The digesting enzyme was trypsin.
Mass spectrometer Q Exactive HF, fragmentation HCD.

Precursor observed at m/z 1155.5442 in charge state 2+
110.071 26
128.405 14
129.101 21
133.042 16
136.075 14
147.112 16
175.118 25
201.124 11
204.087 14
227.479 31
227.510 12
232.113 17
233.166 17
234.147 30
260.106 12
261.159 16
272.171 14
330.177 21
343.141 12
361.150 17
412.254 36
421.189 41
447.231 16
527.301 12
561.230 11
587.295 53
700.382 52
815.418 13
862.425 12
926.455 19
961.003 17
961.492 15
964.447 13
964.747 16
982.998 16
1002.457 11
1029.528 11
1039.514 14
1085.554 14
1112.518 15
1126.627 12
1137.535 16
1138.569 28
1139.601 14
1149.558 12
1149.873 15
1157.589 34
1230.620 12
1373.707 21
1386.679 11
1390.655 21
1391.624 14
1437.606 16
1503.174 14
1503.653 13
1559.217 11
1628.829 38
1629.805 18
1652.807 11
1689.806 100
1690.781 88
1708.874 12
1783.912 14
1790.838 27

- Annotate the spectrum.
  y1 +R	175.12
y2 +P	272.17
y5 +PMS	587.30
y6 +L	700.38
y7 +D	815.42
y9 +TI	1029.53
y11 +SN	1230.62
y12 +C[Carbamidomethyl]	1390.66
y15 +PTT	1689.81
y16 +T	1790.84
b2 +FI	261.16
b3 +C[Carbamidomethyl]	421.19
a2	233.17
internal-C[Carbamidomethyl]VT-H2O	343.14
internal-C[Carbamidomethyl]VT	361.15
imm C(cam)	133.04

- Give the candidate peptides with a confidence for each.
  {"FIC[Carbamidomethyl]VTPTTC[Carbamidomethyl]SNTIDLPMSPR": 0.99}

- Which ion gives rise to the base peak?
  m/z 1689.806: y15, the last 15 residues (PTTCSNTIDLPMSPR), charge 1+.

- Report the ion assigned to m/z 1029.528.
  The peak at m/z 1029.528 belongs to y9, i.e. the last 9 residues (TIDLPMSPR), charge 1+.